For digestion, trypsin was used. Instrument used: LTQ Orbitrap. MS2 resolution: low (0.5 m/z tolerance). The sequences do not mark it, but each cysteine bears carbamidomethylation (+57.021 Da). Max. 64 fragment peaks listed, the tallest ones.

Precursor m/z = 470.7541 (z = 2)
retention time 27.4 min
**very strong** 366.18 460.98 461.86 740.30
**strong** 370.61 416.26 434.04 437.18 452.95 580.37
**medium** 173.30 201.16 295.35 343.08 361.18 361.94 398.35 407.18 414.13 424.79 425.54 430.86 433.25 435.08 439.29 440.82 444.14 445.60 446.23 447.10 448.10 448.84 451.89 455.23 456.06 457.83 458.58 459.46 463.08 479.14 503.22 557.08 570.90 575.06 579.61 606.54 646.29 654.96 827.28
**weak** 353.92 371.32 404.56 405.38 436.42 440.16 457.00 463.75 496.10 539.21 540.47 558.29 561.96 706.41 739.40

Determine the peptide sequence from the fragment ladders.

Precursor record: m/z 470.7541 | charge 2+ | neutral mass 939.494 Da.

y series, C-terminal residue first, counted from water plus a proton (19.018):
y2 295.35: +276.33 = tentatively E + F, or E + M(+15.99), or L/I + Y, order unknown
y3 366.18: +70.83 = A
y4 479.14: +112.96 = L/I
y5 580.37: +101.23 = T
y6 740.30: +159.93 = C(+57.02)
y7 827.28: +86.98 = S
MH+ - last y ion: 113.22 = L/I

b-ion ladder, read starting at the N-terminus, from a single proton (1.007):
b2 201.16: +200.15 = tentatively A + E, or L/I + S, or T + V, order unknown
b3 361.18: +160.02 = C(+57.02)
b5 575.06: +213.88 = tentatively D + V, or L/I + T, order unknown
b6 646.29: +71.23 = A
From the last b ion to the whole peptide (MH+, less water): 276.20 = tentatively E + F, or E + M(+15.99), or L/I + Y, order unknown

These steps get as far as LSCTLA[276.33 Da], leaving the gaps open. Leu and Ile weigh the same, so both are written L.

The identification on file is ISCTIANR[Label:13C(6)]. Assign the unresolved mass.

- NR[Label:13C(6)]: calculated 276.164, observed 276.33
Total: 939.490 Da calculated, 939.494 Da from the precursor.

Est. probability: 0.99
Peak annotations:
- 295.35: y2
- 366.18: y3
- 479.14: y4
- 580.37: y5
- 740.30: y6
- 370.61: y6²⁺
- 827.28: y7
- 414.13: y7²⁺
- 201.16: b2
- 361.18: b3
- 575.06: b5
- 646.29: b6
- 343.08: b3-H2O
- 444.14: b4-H2O
- 461.86: precursor-H2O²⁺